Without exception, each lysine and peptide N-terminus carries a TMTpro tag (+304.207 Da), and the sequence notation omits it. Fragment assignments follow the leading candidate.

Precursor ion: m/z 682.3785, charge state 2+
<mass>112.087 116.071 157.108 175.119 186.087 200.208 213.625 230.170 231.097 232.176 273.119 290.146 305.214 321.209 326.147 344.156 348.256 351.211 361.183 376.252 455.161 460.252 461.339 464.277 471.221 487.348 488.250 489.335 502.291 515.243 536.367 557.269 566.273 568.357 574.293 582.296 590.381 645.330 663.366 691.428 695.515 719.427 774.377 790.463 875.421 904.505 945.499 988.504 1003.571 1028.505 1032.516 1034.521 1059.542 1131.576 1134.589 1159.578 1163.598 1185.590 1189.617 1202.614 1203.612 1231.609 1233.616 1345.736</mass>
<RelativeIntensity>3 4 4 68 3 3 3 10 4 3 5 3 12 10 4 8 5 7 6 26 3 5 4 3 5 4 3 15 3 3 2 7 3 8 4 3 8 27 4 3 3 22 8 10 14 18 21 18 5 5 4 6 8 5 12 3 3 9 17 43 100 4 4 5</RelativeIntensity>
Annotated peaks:
175.119  y1
645.330  y6
376.252  b1
719.427  b4
904.505  b6
988.504  y9
489.335  b2
875.421  y8
305.214  tag ion
790.463  b5
590.381  b3
774.377  y7
344.156  y3-NH3
557.269  y5-NH3
361.183  y3
348.256  a1
1003.571  b7
273.119  y2-NH3
460.252  y4
461.339  a2
574.293  y5
157.108  y1-H2O
231.097  internal TE
290.146  y2
691.428  a4
112.087  imm R-NH3
186.087  internal AN
Peptide: AITEANVADR, 0.99
Formula: C51[13C]7H99N15[15N]2O20
Matched intensity: 48%
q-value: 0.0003
Residues whose order the peaks leave open: none

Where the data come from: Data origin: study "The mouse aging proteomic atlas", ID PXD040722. The material is from Mus musculus. Experimental condition: strain: C57BL/6J; genotype: wild type; mixed in run: ages 6, 15, 24 and 30 months. Digestion protease: trypsin. The data come from Orbitrap Fusion Lumos.